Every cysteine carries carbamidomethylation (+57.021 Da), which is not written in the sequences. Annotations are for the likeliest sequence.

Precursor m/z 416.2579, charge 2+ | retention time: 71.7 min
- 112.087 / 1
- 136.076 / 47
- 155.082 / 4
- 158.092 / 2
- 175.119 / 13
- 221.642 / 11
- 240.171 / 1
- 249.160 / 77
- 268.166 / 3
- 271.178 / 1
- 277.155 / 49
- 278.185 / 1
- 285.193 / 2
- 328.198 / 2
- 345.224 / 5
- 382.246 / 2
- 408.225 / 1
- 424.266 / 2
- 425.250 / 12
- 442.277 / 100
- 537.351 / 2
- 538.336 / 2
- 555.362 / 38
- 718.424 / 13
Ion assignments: 442.277 y4, 249.160 a2, 277.155 b2, 136.076 imm(Y), 555.362 y5, 718.424 y6, 175.119 y1, 425.250 y4-NH3, 221.642 y4 2+, 345.224 y3, 155.082 int(PG), 268.166 int(IPG), 538.336 y5-NH3, 158.092 y1-NH3, 328.198 y3-NH3, 424.266 y4-H2O, 278.185 y5 2+, 271.178 y2-NH3, 112.087 imm(R-NH3)
Likeliest peptide: LYIPGLR, 0.99
Modified residues: none
Calculated mass: 830.5014 Da
Share of listed intensity explained: 98%
Cleavages seen: 5 of 6
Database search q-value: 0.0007

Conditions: The sample was obtained from Marchantia polymorpha. Protein cleavage by trypsin. Tandem mass spectra were obtained on Q Exactive by means of HCD fragmentation.